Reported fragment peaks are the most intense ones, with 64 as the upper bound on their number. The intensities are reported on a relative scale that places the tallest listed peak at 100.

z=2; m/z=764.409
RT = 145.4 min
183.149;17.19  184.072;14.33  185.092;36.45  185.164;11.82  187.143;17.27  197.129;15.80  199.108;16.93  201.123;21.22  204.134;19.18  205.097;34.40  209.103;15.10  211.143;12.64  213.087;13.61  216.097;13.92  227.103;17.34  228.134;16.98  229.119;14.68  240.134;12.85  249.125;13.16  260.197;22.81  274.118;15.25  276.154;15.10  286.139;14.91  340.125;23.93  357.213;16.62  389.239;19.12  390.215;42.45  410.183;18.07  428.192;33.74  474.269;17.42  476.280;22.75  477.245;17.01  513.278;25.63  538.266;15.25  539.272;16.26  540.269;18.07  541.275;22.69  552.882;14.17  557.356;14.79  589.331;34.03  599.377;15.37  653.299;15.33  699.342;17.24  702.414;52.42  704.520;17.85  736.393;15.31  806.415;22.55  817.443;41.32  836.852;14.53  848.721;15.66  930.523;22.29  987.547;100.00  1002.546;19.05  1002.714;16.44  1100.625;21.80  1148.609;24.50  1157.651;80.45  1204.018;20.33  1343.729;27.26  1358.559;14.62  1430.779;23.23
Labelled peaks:
  260.197 y2 +IK
  589.331 y6
  702.414 y7 +L
  817.443 y8 +D
  930.523 y9 +I
  987.547 y10 +G
  1100.625 y11 +L
  1157.651 y12 +G
  1343.729 y13 +W
  185.092 b2 +PS
  428.192 b4 +WG
  541.275 b5 +L
  357.213 y3-NH3
  410.183 b4-H2O
  513.278 a5
  201.123 int ID-CO
  216.097 int TN
  228.134 int NI
  229.119 int ID
  274.118 int SW
  286.139 int GID
Best match: PSWGLGIDLGGTNIK (0.99)
PTMs: none
Elemental formula: C69H110N18O21
Calculated mass: 1526.8093 Da
Matched intensity: 48%
Cleavages seen: 9 of 14
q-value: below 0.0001
Taxon: Chlorobaculum tepidum
Stretches of unproven order: P1-S2, G10-N13, I14-K15

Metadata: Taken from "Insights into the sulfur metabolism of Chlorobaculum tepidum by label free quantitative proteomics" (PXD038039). Sample species: Chlorobaculum tepidum TLS. The sample: material: whole cell lysate; time: 40 hours post incubation. Protease used: trypsin. Fragmentation was carried out by HCD.